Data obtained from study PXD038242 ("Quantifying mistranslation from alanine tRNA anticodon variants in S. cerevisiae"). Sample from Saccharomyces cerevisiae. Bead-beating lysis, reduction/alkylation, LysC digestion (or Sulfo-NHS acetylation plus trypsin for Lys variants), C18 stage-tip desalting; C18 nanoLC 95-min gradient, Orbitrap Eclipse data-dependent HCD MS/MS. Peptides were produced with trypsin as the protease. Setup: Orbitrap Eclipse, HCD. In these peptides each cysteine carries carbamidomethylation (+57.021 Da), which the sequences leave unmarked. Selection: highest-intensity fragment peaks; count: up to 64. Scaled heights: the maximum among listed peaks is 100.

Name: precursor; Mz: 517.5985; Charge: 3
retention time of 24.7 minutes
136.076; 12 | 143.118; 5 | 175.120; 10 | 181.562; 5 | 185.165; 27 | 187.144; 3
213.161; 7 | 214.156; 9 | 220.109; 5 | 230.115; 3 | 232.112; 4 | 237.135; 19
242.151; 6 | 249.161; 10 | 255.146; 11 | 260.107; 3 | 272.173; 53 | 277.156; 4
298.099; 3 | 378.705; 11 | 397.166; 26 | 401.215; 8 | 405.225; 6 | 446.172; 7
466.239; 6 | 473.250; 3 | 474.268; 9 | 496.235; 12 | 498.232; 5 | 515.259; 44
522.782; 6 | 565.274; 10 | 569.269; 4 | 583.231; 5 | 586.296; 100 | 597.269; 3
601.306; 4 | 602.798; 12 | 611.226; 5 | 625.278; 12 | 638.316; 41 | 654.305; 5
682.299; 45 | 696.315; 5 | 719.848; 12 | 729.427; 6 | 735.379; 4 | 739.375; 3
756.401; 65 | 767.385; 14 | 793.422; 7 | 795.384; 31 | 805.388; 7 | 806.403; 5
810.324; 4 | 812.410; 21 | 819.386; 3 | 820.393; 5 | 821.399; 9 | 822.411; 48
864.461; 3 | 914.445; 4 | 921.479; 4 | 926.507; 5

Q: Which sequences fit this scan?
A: VHCVEGIK(ac)ANEPR - 0.99

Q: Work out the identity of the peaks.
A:
175.120 y1+
272.173 y2+
401.215 y3+
515.259 y4+
586.296 y5+
756.401 y6+
378.705 y6++
926.507 y8+
237.135 b2+
397.166 b3+
496.235 b4+
625.278 b5+
682.299 b6+
795.384 b7+
255.146 y2-NH3+
498.232 y4-NH3+
569.269 y5-NH3+
739.375 y6-NH3+
654.305 a6+
767.385 a7+
214.156 internal K(ac)A-CO
232.112 internal CV-CO
242.151 internal K(ac)A
260.107 internal CV
298.099 internal HC
446.172 internal CVEG
143.118 immonium K(ac)

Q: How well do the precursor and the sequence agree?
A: Theoretical m/z 517.5963; mass error +4.2 ppm.